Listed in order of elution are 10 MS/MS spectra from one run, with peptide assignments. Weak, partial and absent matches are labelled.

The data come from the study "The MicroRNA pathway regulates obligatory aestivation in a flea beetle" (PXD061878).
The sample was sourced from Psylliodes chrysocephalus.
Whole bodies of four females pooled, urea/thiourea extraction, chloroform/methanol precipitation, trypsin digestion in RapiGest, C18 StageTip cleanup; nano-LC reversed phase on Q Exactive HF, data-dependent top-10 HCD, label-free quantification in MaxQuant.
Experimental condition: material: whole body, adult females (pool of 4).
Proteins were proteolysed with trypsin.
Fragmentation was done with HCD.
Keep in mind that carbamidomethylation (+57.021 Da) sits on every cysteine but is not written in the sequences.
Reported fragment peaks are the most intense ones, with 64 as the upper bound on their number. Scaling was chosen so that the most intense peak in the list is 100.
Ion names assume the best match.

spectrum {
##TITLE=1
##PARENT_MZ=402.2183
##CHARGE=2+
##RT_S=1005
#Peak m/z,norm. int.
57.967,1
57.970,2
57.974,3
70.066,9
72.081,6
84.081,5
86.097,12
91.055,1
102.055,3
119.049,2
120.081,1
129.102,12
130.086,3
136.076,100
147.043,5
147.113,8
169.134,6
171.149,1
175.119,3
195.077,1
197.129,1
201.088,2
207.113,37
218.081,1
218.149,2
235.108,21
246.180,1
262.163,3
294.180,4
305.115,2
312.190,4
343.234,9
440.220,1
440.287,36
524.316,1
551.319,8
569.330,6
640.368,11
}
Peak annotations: 70.066 is Imm-P, 72.081 is Imm-V, 84.081 is Imm-K-NH3, 102.055 is Imm-E, 129.102 is y1-H2O, 130.086 is y1-NH3, 136.076 is Imm-Y, 147.113 is y1, 169.134 is internal PV-CO, 197.129 is internal PV, 201.088 is internal AE, 207.113 is a2, 235.108 is b2, 246.180 is y2, 294.180 is internal PPV, 343.234 is y3, 440.287 is y4, 551.319 is y5-H2O, 569.330 is y5, 640.368 is y6
Peptide candidates:
1. YAEPPVK [99%]

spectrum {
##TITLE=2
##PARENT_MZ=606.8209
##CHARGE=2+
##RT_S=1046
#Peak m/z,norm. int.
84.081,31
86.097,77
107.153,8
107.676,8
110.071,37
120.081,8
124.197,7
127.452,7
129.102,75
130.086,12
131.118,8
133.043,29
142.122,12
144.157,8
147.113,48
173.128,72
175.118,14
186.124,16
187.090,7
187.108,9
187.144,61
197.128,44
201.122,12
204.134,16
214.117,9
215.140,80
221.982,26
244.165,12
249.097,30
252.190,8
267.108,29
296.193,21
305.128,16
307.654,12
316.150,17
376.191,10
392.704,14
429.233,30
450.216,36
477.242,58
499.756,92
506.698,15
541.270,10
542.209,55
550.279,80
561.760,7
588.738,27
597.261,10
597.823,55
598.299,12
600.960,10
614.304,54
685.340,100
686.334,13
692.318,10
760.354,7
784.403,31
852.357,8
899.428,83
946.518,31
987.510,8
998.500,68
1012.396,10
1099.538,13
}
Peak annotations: 86.097 is Imm-L/I, 110.071 is Imm-H, 173.128 is internal TV-CO, 175.118 is y1, 187.144 is a2, 197.128 is b2-H2O, 201.122 is internal TV, 215.140 is b2, 296.193 is b3-H2O, 307.654 is y5^2, 316.150 is internal TVD, 376.191 is y3, 392.704 is y7^2, 429.233 is b4, 450.216 is y8^2, 477.242 is y4, 499.756 is y9^2, 541.270 is y10-H2O^2, 550.279 is y10^2, 597.823 is precursor-H2O^2, 598.299 is precursor-NH3^2, 614.304 is y5, 685.340 is y6, 784.403 is y7, 899.428 is y8, 998.500 is y9, 1099.538 is y10
Peptide candidates:
1. ITVDVAHTSNR [99%]

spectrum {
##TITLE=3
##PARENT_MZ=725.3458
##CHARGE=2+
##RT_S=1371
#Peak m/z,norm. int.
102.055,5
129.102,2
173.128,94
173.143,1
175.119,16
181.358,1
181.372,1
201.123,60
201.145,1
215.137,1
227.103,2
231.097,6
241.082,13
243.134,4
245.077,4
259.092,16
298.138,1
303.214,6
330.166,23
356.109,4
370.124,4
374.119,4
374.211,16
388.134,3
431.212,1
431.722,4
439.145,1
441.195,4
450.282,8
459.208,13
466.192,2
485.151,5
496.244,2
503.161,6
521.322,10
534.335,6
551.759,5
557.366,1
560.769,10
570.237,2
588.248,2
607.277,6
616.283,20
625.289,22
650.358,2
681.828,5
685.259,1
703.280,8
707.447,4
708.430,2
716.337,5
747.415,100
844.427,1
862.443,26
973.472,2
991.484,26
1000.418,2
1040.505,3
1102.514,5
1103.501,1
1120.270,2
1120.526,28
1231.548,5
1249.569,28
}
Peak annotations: 102.055 is Imm-E, 173.128 is a2, 175.119 is y1, 201.123 is b2, 215.137 is internal LE-CO, 227.103 is internal PE, 231.097 is internal EE-CO, 241.082 is internal EE-H2O, 243.134 is internal LE, 245.077 is internal ED, 259.092 is internal EE, 298.138 is internal PEA, 303.214 is y2, 330.166 is b3, 356.109 is internal EED-H2O, 370.124 is internal EEE-H2O, 374.119 is internal EED, 374.211 is y6^2, 388.134 is internal EEE, 431.212 is a4, 431.722 is y7^2, 441.195 is b4-H2O, 450.282 is y3, 459.208 is b4, 496.244 is y8^2, 503.161 is internal EEED, 521.322 is y4, 551.759 is y9-H2O^2, 560.769 is y9^2, 570.237 is b5-H2O, 588.248 is b5, 616.283 is y10-H2O^2, 625.289 is y10^2, 650.358 is y5, 681.828 is y11^2, 703.280 is b6, 716.337 is precursor-H2O^2, 747.415 is y6, 844.427 is y7-H2O, 862.443 is y7, 973.472 is y8-H2O, 991.484 is y8, 1000.418 is b9, 1102.514 is y9-H2O, 1103.501 is y9-NH3, 1120.526 is y9, 1231.548 is y10-H2O, 1249.569 is y10
Peptide candidates:
1. SLEEEDPEAFKR [99%]

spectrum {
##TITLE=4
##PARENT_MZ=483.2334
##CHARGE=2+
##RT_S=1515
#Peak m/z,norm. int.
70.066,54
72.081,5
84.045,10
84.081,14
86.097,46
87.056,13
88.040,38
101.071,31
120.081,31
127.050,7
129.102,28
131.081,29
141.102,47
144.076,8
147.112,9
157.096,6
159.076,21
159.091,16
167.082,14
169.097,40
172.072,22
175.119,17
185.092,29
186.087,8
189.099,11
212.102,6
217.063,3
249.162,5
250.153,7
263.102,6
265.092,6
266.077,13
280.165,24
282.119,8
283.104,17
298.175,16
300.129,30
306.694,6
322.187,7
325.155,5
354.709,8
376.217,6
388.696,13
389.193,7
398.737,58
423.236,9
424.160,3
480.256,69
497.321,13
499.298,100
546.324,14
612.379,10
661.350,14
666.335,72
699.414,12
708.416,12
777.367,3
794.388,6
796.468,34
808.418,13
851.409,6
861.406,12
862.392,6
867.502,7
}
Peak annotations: 84.045 is Imm-Q-NH3, 87.056 is a1, 101.071 is Imm-Q, 120.081 is Imm-F, 144.076 is a2, 159.091 is Imm-W, 172.072 is b2, 175.119 is y1, 282.119 is b3-H2O, 283.104 is b3-NH3, 300.129 is b3, 322.187 is y2, 325.155 is y5-NH3^2, 388.696 is y6-H2O^2, 423.236 is y3, 480.256 is y4, 666.335 is y5, 777.367 is y6-NH3, 794.388 is y6, 851.409 is y7
Peptide candidates:
1. NGQWGTFR [99%]

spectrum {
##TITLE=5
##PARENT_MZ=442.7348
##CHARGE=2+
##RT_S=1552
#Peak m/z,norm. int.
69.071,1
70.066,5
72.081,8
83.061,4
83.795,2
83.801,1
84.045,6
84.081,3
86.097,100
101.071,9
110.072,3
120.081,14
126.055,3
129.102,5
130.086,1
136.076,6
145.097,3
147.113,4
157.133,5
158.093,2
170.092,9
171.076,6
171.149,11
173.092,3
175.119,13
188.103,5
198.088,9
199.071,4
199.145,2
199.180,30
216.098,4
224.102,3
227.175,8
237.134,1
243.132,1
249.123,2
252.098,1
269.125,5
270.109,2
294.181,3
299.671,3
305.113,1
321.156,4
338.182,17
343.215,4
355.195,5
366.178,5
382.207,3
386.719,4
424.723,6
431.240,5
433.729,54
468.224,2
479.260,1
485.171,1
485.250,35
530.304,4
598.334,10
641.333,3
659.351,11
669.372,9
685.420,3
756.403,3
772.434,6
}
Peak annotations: 84.045 is Imm-Q-NH3, 86.097 is Imm-L/I, 101.071 is a1, 120.081 is Imm-F, 136.076 is Imm-Y, 158.093 is y1-NH3, 175.119 is y1, 188.103 is a2, 198.088 is b2-H2O, 199.071 is b2-NH3, 216.098 is b2, 269.125 is b3-H2O, 270.109 is b3-NH3, 299.671 is y4^2, 382.207 is b4-H2O, 433.729 is precursor-H2O^2, 468.224 is y3-NH3, 485.250 is y3, 598.334 is y4, 669.372 is y5, 756.403 is y6
Peptide candidates:
1. QSALYFR [75%]
2. QSALFYR [25%]
The peaks leave doubt about the order of one residue pair.

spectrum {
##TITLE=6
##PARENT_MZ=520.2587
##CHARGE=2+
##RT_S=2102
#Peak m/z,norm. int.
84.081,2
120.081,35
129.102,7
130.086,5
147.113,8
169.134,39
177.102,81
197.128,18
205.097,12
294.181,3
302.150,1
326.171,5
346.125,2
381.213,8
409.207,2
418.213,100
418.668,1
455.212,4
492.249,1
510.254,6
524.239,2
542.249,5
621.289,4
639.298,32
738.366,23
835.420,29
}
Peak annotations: 84.081 is Imm-K-NH3, 120.081 is Imm-F, 129.102 is y1-H2O, 130.086 is y1-NH3, 147.113 is y1, 169.134 is internal PV-CO, 177.102 is a2, 197.128 is internal PV, 205.097 is b2, 294.181 is y2, 302.150 is b3, 326.171 is internal PVE, 346.125 is internal EES, 381.213 is y3, 409.207 is y7-H2O^2, 418.213 is y7^2, 455.212 is internal PVEE, 492.249 is y4-H2O, 510.254 is y4, 542.249 is internal PVEES, 621.289 is y5-H2O, 639.298 is y5, 738.366 is y6, 835.420 is y7
Peptide candidates:
1. GFPVEESFK [99%]

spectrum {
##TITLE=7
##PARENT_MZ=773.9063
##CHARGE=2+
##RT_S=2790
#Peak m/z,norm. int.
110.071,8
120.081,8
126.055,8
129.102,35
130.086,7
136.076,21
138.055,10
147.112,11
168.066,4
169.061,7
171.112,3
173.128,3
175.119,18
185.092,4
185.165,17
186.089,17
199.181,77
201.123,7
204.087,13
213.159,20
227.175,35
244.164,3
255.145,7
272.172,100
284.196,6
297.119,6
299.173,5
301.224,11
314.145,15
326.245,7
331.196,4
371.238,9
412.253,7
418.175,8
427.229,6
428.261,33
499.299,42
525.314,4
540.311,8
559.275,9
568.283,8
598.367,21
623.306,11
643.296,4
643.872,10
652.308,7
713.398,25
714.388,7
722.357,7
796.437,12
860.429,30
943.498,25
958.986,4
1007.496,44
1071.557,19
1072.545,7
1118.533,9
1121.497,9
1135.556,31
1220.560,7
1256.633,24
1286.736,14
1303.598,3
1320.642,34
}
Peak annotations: 120.081 is Imm-F, 171.112 is internal IG, 175.119 is y1, 186.089 is internal GQ, 199.181 is a2, 227.175 is b2, 255.145 is y2-NH3, 272.172 is y2, 284.196 is b3, 299.173 is internal IGQ, 314.145 is internal GQQ, 371.238 is y3, 412.253 is b4, 427.229 is internal IGQQ, 428.261 is y4, 499.299 is y5, 540.311 is b5, 559.275 is y10-H2O^2, 568.283 is y10^2, 598.367 is y6, 623.306 is y11-H2O^2, 652.308 is y12-NH3^2, 713.398 is y7, 860.429 is y8, 943.498 is y9-CH4SO, 1007.496 is y9, 1071.557 is y10-CH4SO, 1118.533 is y10-NH3, 1135.556 is y10, 1256.633 is y12-CH4SO, 1303.598 is y12-NH3, 1320.642 is y12
Peptide candidates:
1. LIGQQFM[Oxidation]DVAGVPR [99%]

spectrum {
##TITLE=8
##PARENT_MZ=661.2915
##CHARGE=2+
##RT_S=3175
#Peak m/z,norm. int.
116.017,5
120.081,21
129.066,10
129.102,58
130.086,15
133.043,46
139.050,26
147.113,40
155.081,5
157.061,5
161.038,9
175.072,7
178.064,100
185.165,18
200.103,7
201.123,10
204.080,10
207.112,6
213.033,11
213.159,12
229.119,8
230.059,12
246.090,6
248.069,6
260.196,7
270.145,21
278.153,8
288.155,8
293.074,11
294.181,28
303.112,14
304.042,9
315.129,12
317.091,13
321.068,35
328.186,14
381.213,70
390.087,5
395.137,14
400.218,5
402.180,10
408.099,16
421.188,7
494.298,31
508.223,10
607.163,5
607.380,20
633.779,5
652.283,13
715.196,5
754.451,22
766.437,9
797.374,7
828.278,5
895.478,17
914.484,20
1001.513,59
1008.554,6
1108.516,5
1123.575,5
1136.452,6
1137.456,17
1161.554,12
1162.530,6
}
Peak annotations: 120.081 is Imm-F, 129.102 is y1-H2O, 130.086 is y1-NH3, 133.043 is a1, 147.113 is y1, 201.123 is internal LS, 230.059 is internal CS-H2O, 248.069 is internal CS, 293.074 is a2, 294.181 is y2, 321.068 is b2, 381.213 is y3, 390.087 is b3-H2O, 395.137 is internal SCF, 408.099 is b3, 421.188 is internal CFL, 494.298 is y4, 508.223 is internal SCFL, 607.380 is y5, 652.283 is precursor-H2O^2, 715.196 is b5, 754.451 is y6, 828.278 is b6, 914.484 is y7, 1001.513 is y8, 1161.554 is y9
Peptide candidates:
1. CCSCFLLSFK [99%]

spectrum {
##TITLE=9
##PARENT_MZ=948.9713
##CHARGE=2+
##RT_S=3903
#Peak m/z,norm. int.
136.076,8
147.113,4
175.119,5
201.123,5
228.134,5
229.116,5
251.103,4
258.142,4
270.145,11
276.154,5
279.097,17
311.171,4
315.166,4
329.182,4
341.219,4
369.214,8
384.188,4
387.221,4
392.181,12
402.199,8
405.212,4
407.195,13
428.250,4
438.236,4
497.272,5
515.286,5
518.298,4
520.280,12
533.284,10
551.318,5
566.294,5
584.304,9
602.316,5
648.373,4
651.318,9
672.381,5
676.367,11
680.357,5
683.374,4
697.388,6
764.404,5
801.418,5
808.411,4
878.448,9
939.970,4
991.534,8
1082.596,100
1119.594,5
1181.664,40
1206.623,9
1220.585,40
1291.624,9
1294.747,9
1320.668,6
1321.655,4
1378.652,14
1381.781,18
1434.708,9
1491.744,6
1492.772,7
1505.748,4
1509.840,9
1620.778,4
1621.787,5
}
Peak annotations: 136.076 is Imm-Y, 147.113 is y1, 251.103 is a2, 258.142 is y2-H2O, 276.154 is y2, 279.097 is b2, 311.171 is internal SQL-H2O, 329.182 is internal SQL, 341.219 is internal LNL, 392.181 is b3, 407.195 is y3, 520.280 is y4, 651.318 is y5, 764.404 is y6, 878.448 is y7, 991.534 is y8, 1119.594 is y9, 1206.623 is y10, 1320.668 is y11, 1434.708 is y12, 1505.748 is y13
Peptide candidates:
1. YDLANNSQLNLMLMEK [90%]
Probable co-eluting peptide: ISSVQSIVPALELANAQR (2+, m/z 948.53): 175.119 is y1, 201.123 is b2, 387.221 is b4, 515.286 is b5, 602.316 is b6, 672.381 is y6, 801.418 is y7, 1082.596 is y10, 1181.664 is y11, 1294.747 is y12, 1381.781 is y13, 1509.840 is y14

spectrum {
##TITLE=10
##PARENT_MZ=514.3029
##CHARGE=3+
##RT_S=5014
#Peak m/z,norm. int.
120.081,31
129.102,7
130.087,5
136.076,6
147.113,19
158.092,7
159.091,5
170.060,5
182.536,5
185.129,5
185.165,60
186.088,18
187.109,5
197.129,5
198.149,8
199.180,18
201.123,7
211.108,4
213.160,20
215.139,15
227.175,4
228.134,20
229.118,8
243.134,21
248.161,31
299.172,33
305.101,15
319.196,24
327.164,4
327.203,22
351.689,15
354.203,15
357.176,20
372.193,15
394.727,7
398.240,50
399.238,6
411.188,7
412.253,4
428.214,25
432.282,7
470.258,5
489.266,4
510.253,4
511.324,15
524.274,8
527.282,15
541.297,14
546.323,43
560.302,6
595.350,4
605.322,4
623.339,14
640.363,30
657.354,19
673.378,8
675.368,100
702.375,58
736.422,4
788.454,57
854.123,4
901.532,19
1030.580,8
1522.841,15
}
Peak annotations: 129.102 is y1-H2O, 130.087 is y1-NH3, 147.113 is y1, 158.092 is internal NA-CO, 185.129 is internal AL, 185.165 is a2, 186.088 is internal NA, 199.180 is internal LL-CO, 213.160 is b2, 215.139 is internal LE-CO, 227.175 is internal LL, 228.134 is internal IN, 243.134 is internal LE, 248.161 is y2, 299.172 is internal INA, 319.196 is y3, 327.203 is b3, 357.176 is internal LEN, 394.727 is y7^2, 398.240 is b4, 412.253 is internal INAL, 428.214 is internal NALE, 432.282 is y4, 470.258 is internal LLEN, 511.324 is b5, 546.323 is y5, 623.339 is b6-NH3, 640.363 is b6, 657.354 is y6-H2O, 675.368 is y6, 736.422 is b7-NH3, 788.454 is y7, 901.532 is y8, 1030.580 is y9
Peptide candidates:
1. VINALELLENLATK [99%]